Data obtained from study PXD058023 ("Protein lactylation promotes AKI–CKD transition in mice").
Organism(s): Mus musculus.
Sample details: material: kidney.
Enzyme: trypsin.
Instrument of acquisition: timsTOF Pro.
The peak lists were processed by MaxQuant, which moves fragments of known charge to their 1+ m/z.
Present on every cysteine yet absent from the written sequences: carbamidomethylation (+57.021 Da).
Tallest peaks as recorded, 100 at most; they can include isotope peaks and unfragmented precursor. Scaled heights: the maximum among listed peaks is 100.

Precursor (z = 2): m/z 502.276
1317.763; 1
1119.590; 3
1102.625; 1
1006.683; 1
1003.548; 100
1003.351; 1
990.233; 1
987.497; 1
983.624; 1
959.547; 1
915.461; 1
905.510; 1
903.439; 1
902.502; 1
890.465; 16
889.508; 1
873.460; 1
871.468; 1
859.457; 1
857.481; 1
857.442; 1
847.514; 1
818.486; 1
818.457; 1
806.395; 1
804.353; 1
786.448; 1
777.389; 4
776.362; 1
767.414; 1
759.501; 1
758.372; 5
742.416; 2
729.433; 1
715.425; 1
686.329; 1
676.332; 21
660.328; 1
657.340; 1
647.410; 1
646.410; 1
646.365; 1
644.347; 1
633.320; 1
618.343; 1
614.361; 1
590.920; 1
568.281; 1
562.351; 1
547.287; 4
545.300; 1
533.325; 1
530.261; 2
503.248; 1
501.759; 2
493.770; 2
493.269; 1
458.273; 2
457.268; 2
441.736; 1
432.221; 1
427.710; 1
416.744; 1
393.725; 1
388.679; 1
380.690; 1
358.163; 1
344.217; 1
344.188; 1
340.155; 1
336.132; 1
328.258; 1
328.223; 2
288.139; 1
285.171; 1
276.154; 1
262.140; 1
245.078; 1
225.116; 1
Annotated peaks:
y(2)	262.140
b(2)	328.223
b(3)	457.268
precursor-H2O(2+)	493.269
y(4)-NH3	530.261
y(4)	547.287
y(5)	676.332
b(5)	742.416
b(6)	857.442
y(6)	890.465
precursor	1003.548
Call: IK[hydroxyisobutyryl]EWVDK
Certainty: fairly confident, 90%
Modified residues: hydroxyisobutyrylation on K2
Formula: C47H74N10O14
Calculated monoisotopic mass: 1002.5386 Da
Matched intensity: 70%
Cleavages seen: 5 of 6
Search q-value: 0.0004
Protein: Obg-like ATPase 1 (Ola1, Q9CZ30)